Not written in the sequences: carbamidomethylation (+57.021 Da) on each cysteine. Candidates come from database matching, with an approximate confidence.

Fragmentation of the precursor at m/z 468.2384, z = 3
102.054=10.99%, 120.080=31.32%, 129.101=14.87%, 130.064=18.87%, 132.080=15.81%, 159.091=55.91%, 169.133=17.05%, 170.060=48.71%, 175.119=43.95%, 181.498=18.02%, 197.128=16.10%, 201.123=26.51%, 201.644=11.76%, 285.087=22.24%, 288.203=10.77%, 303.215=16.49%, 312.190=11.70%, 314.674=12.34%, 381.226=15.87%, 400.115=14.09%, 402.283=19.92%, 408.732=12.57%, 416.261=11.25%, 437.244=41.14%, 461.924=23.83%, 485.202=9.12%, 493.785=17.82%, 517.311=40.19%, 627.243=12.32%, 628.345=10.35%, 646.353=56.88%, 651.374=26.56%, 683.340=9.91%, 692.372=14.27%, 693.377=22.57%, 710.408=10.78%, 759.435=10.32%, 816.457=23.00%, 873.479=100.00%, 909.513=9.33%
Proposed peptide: WDDIGGLEDVKR
Confidence in the match: confident
Modified residues: none
Elemental formula: C61H95N17O21
Matched intensity: 53%
Backbone bonds with an ion: 9 of 11
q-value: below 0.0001
Protein's organism: Toxoplasma gondii
Fragment annotation: y8 at 873.479, y5 at 646.353, immonium W at 159.091, y1 at 175.119, y8^2 at 437.244, y4 at 517.311, y7 at 816.457, y3 at 402.283, y9^2 at 493.785, y2 at 303.215, y7^2 at 408.732, y5-H2O^2 at 314.674, y3^2 at 201.644, immonium E at 102.054, y5-H2O at 628.345, y6 at 759.435

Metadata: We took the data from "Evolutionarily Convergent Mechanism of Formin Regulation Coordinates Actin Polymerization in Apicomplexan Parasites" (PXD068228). Sample: Toxoplasma gondii ME49. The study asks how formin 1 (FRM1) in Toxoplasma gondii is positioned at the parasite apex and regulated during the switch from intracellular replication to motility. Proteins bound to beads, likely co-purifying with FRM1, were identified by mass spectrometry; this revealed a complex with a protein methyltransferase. Experimental condition: strain: ME49; extract: in-gel tryptic digest. The protease here was trypsin. MS instrument: Orbitrap Eclipse.